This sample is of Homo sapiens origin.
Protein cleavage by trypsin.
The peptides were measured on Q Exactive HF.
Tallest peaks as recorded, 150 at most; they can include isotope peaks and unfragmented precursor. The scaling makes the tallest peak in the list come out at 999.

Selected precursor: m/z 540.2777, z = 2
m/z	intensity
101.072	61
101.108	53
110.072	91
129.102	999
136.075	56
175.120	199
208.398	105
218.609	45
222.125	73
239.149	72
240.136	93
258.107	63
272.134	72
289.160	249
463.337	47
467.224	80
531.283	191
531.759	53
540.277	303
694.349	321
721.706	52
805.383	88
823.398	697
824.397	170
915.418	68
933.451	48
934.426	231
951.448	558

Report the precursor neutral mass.
The neutral mass is 1078.541 Da, from (m/z − 1.00728) × 2.

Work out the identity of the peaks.
101.07 (imm Q); 101.11 (a1); 136.08 (imm Y); 175.12 (y1); 239.15 (b2-18); 240.14 (b2-17); 258.11 (int. QE); 272.13 (y2-17); 289.16 (y2); 467.22 (y7-18(2+)); 531.28 (y4); 531.76 (parent-17(2+)); 540.28 (parent(2+)); 694.35 (y5); 805.38 (y6-18); 823.40 (y6); 824.40 (y6 M+1); 933.45 (y7-18); 934.43 (y7-17); 951.45 (y7)

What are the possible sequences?
KQEYLENR, probability 99%

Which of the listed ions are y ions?
y1, y2, y4, y5, y6 and y7.

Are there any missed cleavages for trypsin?
1; cleavage was missed after K1.